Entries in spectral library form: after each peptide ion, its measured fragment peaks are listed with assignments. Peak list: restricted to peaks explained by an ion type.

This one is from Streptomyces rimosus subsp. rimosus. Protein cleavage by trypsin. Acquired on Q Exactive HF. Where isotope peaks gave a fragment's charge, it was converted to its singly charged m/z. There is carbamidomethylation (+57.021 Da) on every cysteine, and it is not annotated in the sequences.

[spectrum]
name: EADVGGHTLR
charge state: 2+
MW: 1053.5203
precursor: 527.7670
# Mass	Height	ion
640.354	100	y6
739.424	34	y7
175.120	31	y1
854.450	28	y8
298.104	23	b3-H2O
173.093	20	a2
583.333	15	y5
183.077	13	b2-H2O
316.115	13	b3
88.040	10	Imm-D
389.252	10	y3
110.072	10	Imm-H
102.056	9	a1
925.485	8	y9
86.097	7	Imm-L/I
288.204	7	y2
201.088	5	b2
112.088	4	Imm-R-NH3
509.288	4	y4-NH3
623.331	4	y6-NH3
157.109	3	y1-H2O
158.093	3	y1-NH3
84.045	3	Imm-E-H2O
622.347	3	y6-H2O
312.171	2	y6-NH3++
721.412	2	y7-H2O
311.676	2	y6-H2O++
187.072	2	internal AD
239.114	2	internal HT
74.061	1	Imm-T
Probability correct: 0.99

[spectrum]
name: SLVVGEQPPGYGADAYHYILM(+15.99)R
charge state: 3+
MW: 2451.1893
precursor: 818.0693
# Mass	Height	ion
1739.823	100	y15
1675.825	98	y15-CH4SO
201.124	37	b2
1642.770	32	y14
1578.773	31	y14-CH4SO
300.192	30	b3
173.129	22	a2
175.120	10	y1
1545.698	9	y13
1261.637	8	y11-CH4SO
1018.551	7	y8-CH4SO
414.197	7	internal VGEQ
1481.719	7	y13-CH4SO
1082.539	6	y8
315.131	6	internal GEQ
1325.625	5	y11
861.413	5	y15-H2O++
286.138	5	internal VGE
258.109	4	internal ADA
711.389	4	y5
925.934	4	y16-NH3++
1197.566	4	y9
848.453	3	y6
925.441	3	y16-H2O++
1011.491	3	y7
947.513	3	y7-CH4SO
585.324	3	b6
Probability correct: 0.99

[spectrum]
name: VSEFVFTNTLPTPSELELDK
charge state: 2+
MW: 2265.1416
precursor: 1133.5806
# Mass	Height	ion
1128.580	100	y10
930.479	37	y8
463.219	26	b4
1704.873	23	y15
1241.665	21	y11
1557.802	20	y14
364.150	15	internal SEF
1456.755	15	y13
1342.715	12	y12
445.206	12	b4-H2O
298.139	11	b3-H2O
1110.568	10	y10-H2O
316.149	10	b3
435.224	9	a4
562.288	8	b5
617.351	7	y5
556.263	6	internal PSELE
1687.853	6	y15-NH3
504.267	6	y4
1007.482	6	b9-H2O
1439.736	6	y13-NH3
247.144	6	internal FV
1031.526	5	y9
544.277	5	b5-H2O
534.295	5	a5
1540.779	5	y14-NH3
1803.939	4	y16
669.344	4	internal PSELEL
277.118	4	internal EF
375.227	4	y3
217.082	3	internal SE
746.395	3	y6
219.150	3	internal FV-CO
187.108	3	b2
427.219	3	internal PSEL
346.140	3	internal SEF-H2O
691.345	3	b6-H2O
1025.500	3	b9
912.468	3	y8-H2O
792.396	3	b7-H2O
262.140	3	y2
625.321	3	internal PTPSEL
169.098	3	b2-H2O
Probability correct: 0.99